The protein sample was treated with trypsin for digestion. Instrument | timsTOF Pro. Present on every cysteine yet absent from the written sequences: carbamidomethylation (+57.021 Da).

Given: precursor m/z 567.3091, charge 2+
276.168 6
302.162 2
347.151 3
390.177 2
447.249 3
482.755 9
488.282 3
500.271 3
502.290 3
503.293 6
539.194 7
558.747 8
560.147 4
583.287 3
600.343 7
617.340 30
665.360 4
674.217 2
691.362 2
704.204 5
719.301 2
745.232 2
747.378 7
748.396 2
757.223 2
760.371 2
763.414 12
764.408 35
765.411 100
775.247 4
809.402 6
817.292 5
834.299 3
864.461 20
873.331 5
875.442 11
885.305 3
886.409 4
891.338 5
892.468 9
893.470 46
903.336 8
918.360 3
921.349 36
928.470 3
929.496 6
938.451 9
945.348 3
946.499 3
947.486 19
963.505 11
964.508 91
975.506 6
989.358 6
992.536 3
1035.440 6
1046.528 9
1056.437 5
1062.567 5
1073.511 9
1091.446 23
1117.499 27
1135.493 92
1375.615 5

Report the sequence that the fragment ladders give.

Precursor m/z 567.3091, charge 2+, neutral mass 1132.604 Da.

y series read C-terminus first; origin at water plus a proton (19.018):
y2 276.168: +257.150 = a mass that would fit E + K, or R + T
y4 503.293: +227.125 = a mass that would fit A + R, or L/I + N, or Q + V
y5 617.340: +114.047 = N
y6 764.408: +147.068 = F
y7 892.468: +128.060 = Q
y8 963.505: +71.037 = A
y9 1062.567: +99.062 = V
From the final y ion to the full peptide (MH+): 71.04 = A

These singly charged ions give only part of the sequence: AVAQFN<gap 227.125><gap 257.150>.

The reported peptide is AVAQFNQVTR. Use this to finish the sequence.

Gap 227.125 -> QV (227.127)
Gap 257.150 -> TR (257.149)
Whole peptide: calculated 1132.599 Da, measured 1132.604.

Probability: 0.99
Interpreted peaks: 276.168 (y2); 503.293 (y4); 617.340 (y5); 764.408 (y6); 892.468 (y7); 963.505 (y8); 1062.567 (y9); 747.378 (y6-NH3); 875.442 (y7-NH3)